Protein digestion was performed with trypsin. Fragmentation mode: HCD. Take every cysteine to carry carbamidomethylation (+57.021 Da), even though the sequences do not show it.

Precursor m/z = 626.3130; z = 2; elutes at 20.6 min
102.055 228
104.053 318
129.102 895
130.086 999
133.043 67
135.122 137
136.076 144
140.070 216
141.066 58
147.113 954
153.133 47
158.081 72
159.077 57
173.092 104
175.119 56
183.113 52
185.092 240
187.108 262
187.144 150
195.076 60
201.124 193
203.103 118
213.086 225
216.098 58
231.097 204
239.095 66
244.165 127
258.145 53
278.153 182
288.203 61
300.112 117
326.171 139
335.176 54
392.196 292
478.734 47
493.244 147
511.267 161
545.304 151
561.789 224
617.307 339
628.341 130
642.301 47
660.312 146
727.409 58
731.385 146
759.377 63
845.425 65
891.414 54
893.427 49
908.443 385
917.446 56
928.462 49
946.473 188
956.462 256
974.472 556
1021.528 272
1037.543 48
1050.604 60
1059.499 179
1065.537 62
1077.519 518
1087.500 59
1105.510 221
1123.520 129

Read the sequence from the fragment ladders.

The precursor has m/z 626.3130 and charge 2+, which gives a neutral mass of 1250.611 Da.

Reading from the C-terminal end, the y series starts at water plus a proton (19.018):
y1 147.113: +128.095 = K
y2 278.153: +131.040 = M
y3 335.176: +57.023 = G
y4 392.196: +57.020 = G
y5 493.244: +101.048 = T
y ion 908.443: +415.199 = a gap, left open
y ion 1021.528: +113.085 = L/I
Going from the last y ion to the whole peptide (MH+): 230.09 = a gap, perhaps E + T, or M + V

b series, N-terminal end first, starting from the mass of a proton (1.007):
b2 231.097: +230.090 = a gap, perhaps E + T, or M + V
b ion 660.312: +429.215 = a gap, left open
b ion 759.377: +99.065 = V
b ion 917.446: +158.069 = a gap, perhaps A + S, or G + T
b ion 974.472: +57.026 = G
b ion 1105.510: +131.038 = M
Step from the final b ion to the whole peptide (MH+ - H2O): 128.10 = K

b 660.312 plus y 908.443 differs from the neutral mass plus two protons by 316.13 = a gap, perhaps C(+57.02) + R

Putting the steps together: [gap 230.090]L[gap 316.13]VTGGMK. This is not a full sequence. Any L could be I.

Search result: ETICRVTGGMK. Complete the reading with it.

- ET: calculated 230.090, observed 230.090
- C[Carbamidomethyl]R: calculated 316.132, observed 316.13
Whole peptide: calculated 1250.611 Da, measured 1250.611.

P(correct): 0.99
Peaks accounted for: 102.06 = a1, 104.05 = M immonium, 129.10 = y1-H2O, 130.09 = y1-NH3, 133.04 = C(cam) immonium, 141.07 = TG-H2O internal, 147.11 = y1, 159.08 = TG internal, 183.11 = VT-H2O internal, 201.12 = VT internal, 203.10 = a2, 213.09 = b2-H2O, 216.10 = TGG internal, 231.10 = b2, 258.15 = VTG internal, 278.15 = y2, 326.17 = b3-H2O, 335.18 = y3, 392.20 = y4, 478.73 = b9-H2O 2+, 493.24 = y5, 511.27 = y9 2+, 561.79 = y10 2+, 617.31 = prec-H2O 2+, 642.30 = b5-H2O, 660.31 = b5, 731.39 = y7-NH3, 759.38 = b6, 891.41 = y8-NH3, 908.44 = y8, 917.45 = b8, 946.47 = a9, 956.46 = b9-H2O, 974.47 = b9, 1021.53 = y9, 1077.52 = a10, 1087.50 = b10-H2O, 1105.51 = b10